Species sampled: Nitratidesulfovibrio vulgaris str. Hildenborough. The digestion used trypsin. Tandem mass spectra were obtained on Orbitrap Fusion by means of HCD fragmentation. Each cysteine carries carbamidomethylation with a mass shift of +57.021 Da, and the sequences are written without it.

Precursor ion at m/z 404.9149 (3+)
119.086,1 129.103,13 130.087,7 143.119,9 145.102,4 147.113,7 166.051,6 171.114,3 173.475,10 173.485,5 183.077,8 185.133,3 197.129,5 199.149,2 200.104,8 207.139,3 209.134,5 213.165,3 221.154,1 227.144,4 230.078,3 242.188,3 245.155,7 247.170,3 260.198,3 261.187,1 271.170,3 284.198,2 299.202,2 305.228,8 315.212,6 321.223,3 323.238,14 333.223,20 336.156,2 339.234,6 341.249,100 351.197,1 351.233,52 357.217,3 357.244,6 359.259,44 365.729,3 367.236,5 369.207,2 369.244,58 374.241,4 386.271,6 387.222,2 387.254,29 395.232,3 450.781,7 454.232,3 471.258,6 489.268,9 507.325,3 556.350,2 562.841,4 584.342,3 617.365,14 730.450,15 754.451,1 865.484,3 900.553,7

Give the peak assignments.
y(1)-H2O+ (129.103), y(1)-NH3+ (130.087), y(1)+ (147.113), b(2)-NH3+ (183.077), b(2)+ (200.104), y(2)-H2O+ (242.188), y(2)+ (260.198), y(3)-NH3+ (357.217), y(6)++ (365.729), y(3)+ (374.241), y(8)++ (450.781), y(4)-H2O+ (471.258), y(4)+ (489.268), y(9)++ (507.325), y(10)-NH3++ (562.841), y(5)+ (617.365), y(6)+ (730.450), y(8)+ (900.553)

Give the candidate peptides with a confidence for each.
AQLGILKDNIK
ID confidence: near certain, 99%